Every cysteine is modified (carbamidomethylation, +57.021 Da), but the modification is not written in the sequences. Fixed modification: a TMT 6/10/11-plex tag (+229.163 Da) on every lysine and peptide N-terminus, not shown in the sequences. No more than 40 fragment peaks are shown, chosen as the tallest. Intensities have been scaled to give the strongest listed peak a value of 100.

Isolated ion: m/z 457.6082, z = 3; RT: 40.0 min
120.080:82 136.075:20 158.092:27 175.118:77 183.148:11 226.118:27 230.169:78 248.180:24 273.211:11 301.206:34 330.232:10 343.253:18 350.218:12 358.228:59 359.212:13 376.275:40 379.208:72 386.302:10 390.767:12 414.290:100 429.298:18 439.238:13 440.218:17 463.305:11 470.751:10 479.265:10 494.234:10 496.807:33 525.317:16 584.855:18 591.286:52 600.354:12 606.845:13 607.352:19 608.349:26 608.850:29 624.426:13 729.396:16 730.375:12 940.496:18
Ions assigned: {"175.118": "y1 +R", "379.208": "y3 +GF", "494.234": "y4 +D", "591.286": "y5 +P", "479.265": "y8++ +PLR", "301.206": "b1 +A", "414.290": "b2 +L", "624.426": "b4 +PL", "390.767": "b5++ +R", "496.807": "b7++ +PD", "525.317": "b8++ +G", "158.092": "y1-NH3", "940.496": "y8-NH3", "470.751": "y8-NH3++", "273.211": "a1", "120.080": "imm. F", "230.169": "cleaved tag"}
Interpretation: ALPLRPDGFR
Estimated probability: 99%
Chemical formula: C60[13C]4H104N17[15N]O15
Monoisotopic mass: 1369.8033 Da
Precursor mass error: -0.4 ppm
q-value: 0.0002
Neutral mass: 1369.803 Da

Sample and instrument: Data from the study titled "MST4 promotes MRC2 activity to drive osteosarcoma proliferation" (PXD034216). Source organism: Homo sapiens. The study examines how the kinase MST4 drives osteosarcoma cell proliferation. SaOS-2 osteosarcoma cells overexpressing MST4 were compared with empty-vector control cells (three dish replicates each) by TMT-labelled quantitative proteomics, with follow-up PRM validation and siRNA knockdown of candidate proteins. Experimental condition: strain: SaOS-2; material: osteosarcoma cells; tmt mix: MST4 overexpression and empty vector control, three replicates each. Peptides were produced with trypsin as the protease. Instrument: Orbitrap Fusion (fragmentation by HCD).